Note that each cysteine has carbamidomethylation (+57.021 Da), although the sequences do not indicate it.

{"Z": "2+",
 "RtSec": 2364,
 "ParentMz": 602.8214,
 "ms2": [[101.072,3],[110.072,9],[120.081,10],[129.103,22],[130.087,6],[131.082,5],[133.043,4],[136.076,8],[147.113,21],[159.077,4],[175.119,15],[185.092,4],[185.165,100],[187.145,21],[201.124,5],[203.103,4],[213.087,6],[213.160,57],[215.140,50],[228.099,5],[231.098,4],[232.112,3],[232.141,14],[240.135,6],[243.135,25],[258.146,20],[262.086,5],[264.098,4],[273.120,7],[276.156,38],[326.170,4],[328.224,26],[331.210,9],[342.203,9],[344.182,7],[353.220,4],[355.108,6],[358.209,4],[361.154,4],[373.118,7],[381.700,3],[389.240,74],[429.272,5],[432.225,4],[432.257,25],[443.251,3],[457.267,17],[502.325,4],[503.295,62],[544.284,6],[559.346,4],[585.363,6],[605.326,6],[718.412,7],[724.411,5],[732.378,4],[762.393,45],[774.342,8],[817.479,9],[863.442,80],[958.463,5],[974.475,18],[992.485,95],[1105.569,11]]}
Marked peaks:
175.119  y1 +R
232.141  y2 +G
331.210  y3 +V
432.257  y4 +T
503.295  y5 +A
762.393  y7 +CV
381.700  y7++
863.442  y8 +T
432.225  y8++
992.485  y9 +E
1105.569  y10 +L
213.160  b2 +VL
342.203  b3 +E
443.251  b4 +T
974.475  y9-H2O
544.284  y10-H2O++
185.165  a2
201.124  TV internal
203.103  ET-CO internal
213.087  ET-H2O internal
215.140  LE-CO internal
231.098  ET internal
240.135  TVG-H2O internal
243.135  LE internal
258.146  TVG internal
262.086  TC internal
326.170  LET-H2O internal
344.182  LET internal
361.154  TCV internal
133.043  C(cam) immonium
Best candidate: VLETCVATVGR
Chance of being right: 99%
Molecular formula: C50H89N15O17S | Calculated monoisotopic mass: 1203.6282 Da | Error: +0.1 ppm | Intensity explained: 65% | Bonds covered: 9 of 10 | Residues whose order the peaks leave open: C5-V6

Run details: The sample was obtained from Homo sapiens. Experimental condition: material: bladder tissue; method: LC-MS/MS, Q Exactive HF. The experiment used HCD for fragmentation.